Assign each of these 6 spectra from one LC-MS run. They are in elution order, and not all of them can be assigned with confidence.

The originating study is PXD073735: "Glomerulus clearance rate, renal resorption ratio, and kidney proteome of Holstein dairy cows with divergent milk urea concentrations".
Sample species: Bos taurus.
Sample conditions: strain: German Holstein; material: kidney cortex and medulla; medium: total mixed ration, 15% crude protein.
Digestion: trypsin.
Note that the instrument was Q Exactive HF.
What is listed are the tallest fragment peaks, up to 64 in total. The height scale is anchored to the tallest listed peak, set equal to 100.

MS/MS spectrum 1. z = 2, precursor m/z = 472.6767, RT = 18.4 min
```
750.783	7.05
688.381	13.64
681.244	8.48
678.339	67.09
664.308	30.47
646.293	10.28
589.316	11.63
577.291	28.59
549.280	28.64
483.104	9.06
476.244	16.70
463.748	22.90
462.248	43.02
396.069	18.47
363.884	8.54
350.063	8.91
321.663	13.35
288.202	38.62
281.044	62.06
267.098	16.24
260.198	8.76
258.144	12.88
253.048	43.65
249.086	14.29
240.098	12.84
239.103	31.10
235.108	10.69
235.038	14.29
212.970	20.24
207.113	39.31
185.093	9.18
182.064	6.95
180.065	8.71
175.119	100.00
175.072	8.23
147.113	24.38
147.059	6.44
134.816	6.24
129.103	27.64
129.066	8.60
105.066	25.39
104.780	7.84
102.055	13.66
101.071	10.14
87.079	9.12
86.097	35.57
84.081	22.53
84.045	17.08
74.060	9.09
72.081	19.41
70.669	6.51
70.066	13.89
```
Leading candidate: C(+47.98)EDSC(+71.04)IR (confidence 85%)
Monoisotopic mass: 943.3375 Da
Residues whose order the peaks leave open: C1-E2
Ion assignments: 175.119 (y1), 288.202 (y2), 462.248 (y3), 549.280 (y4), 664.308 (y5), 281.044 (b2), 396.069 (b3), 483.104 (b4), 646.293 (y5-18), 253.048 (a2), 84.045 (imm E-18), 86.097 (imm L/I), 102.055 (imm E)

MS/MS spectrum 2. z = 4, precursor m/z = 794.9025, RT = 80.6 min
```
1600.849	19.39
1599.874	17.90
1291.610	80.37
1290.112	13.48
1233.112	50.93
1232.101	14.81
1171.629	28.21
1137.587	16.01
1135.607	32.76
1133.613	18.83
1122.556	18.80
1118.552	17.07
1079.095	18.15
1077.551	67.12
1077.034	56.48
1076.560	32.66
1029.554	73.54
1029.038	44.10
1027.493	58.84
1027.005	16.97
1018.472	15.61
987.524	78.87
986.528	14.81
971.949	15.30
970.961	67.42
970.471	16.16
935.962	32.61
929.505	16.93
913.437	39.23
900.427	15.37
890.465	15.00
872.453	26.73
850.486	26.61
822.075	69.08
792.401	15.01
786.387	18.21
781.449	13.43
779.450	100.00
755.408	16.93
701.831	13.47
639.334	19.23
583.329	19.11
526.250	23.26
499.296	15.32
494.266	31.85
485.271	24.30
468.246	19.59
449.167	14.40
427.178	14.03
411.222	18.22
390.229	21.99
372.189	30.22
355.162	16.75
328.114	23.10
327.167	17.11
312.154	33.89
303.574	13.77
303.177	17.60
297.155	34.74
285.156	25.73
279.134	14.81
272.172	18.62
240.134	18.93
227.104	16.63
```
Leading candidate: SLGNIIDPDVVIN(+0.98)GGQDHSKEPPYGADVLR (confidence 90%)
Monoisotopic mass: 3175.5786 Da
Residues whose order the peaks leave open: S1-N4, P8-V10, G14-Q16, D17-E21, P23-R30
Ion assignments: 890.465 (y8), 987.524 (y9), 494.266 (y9^2), 792.401 (y14^2), 913.437 (y17^2), 970.961 (y18^2), 1027.493 (y19^2), 1077.034 (y20^2), 822.075 (y23^3), 1290.112 (y24^2), 372.189 (b4), 485.271 (b5), 872.453 (y8-18), 240.134 (b3-18), 355.162 (b4-17), 468.246 (b5-17), 285.156 (LGN internal), 312.154 (PDV internal), 328.114 (DPD internal), 411.222 (PDVV internal), 639.334 (PDVVIN(+0.98) internal)

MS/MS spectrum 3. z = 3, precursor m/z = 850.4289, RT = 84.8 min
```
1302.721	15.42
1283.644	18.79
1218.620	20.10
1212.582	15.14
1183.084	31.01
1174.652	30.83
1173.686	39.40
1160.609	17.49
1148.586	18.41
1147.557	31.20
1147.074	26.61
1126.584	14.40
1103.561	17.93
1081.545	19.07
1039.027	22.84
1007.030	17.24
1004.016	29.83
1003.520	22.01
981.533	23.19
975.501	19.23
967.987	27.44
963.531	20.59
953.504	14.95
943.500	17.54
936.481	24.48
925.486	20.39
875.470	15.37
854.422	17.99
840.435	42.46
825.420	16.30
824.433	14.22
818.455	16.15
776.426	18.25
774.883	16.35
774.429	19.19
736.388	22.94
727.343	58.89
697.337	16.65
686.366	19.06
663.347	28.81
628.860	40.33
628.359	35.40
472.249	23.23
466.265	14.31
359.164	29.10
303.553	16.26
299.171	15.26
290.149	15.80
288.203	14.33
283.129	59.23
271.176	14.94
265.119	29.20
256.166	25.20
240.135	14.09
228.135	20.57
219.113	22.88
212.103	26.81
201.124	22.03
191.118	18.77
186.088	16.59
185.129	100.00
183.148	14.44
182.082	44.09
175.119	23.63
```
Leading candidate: LAASEAATAITHQAMQILGGM(+15.99)GYVK via the M+1 peak (confidence 70%)
Ion assignments: 466.265 (y4), 727.343 (y7), 840.435 (y8), 953.504 (y9), 1283.644 (y12), 774.883 (y14^2), 825.420 (y15^2), 967.987 (y18^2), 1003.520 (y19^2), 1039.027 (y20^2), 1103.561 (y21^2), 1147.074 (y22^2), 185.129 (b2), 256.166 (b3), 472.249 (b5), 663.347 (y7-64), 776.426 (y8-64), 936.481 (y9-17), 1007.030 (y20-64^2), 228.135 (LGG internal), 1004.016 (y19^2+i)

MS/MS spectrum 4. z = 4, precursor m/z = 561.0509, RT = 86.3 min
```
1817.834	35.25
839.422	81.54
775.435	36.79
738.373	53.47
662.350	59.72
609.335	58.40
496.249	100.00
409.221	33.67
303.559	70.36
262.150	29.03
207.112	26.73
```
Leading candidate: AKDFSLILDDVAITELSFSR via the M+1 peak (confidence 90%)
Monoisotopic mass: 2239.1736 Da
Residues whose order the peaks leave open: A1-L6, L8-I13, S19-R20
Ion assignments: 262.150 (y2), 409.221 (y3), 496.249 (y4), 609.335 (y5), 738.373 (y6), 839.422 (y7), 662.350 (b6), 775.435 (b7)

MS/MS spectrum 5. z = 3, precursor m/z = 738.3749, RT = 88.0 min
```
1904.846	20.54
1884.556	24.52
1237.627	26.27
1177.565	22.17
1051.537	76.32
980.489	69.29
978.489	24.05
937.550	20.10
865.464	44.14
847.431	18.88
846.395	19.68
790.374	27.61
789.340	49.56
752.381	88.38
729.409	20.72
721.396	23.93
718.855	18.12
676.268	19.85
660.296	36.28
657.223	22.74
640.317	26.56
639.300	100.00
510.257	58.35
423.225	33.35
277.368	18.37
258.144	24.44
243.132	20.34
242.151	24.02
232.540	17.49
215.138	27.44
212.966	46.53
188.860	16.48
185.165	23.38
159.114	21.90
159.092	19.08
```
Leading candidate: GYTNWAIGLSVADLIESM(+31.99)LK (confidence 40%)
Ion assignments: 423.225 (y3), 510.257 (y4), 639.300 (y5), 752.381 (y6), 865.464 (y7), 980.489 (y8), 1051.537 (y9), 1237.627 (y11), 676.268 (b6-17), 215.138 (IE-28 internal), 242.151 (AIG internal), 243.132 (IE internal), 258.144 (GLS internal), 159.092 (imm W)

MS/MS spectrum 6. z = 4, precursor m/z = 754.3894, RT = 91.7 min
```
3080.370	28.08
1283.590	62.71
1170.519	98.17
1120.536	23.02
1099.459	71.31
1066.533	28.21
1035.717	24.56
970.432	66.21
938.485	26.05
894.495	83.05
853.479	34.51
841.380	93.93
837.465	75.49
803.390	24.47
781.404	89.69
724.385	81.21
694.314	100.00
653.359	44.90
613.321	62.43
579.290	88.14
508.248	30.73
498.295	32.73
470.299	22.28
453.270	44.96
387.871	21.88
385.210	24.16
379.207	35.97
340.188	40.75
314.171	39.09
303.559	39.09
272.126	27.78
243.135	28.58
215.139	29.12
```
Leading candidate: LAEALDPALPLELAEAILAEEFDAEFGR via the M+1 peak (confidence 99%)
Monoisotopic mass: 3012.5332 Da
Residues whose order the peaks leave open: L1-E3, P7-A8, P10-I17, F26-R28
Ion assignments: 379.207 (y3), 508.248 (y4), 579.290 (y5), 694.314 (y6), 841.380 (y7), 970.432 (y8), 1099.459 (y9), 1170.519 (y10), 1283.590 (y11), 314.171 (b3), 385.210 (b4), 498.295 (b5), 613.321 (b6), 781.404 (b8), 894.495 (b9), 470.299 (a5), 215.139 (LE-28 internal), 243.135 (LE internal), 272.126 (AEA internal), 340.188 (PLE internal), 453.270 (LPLE internal)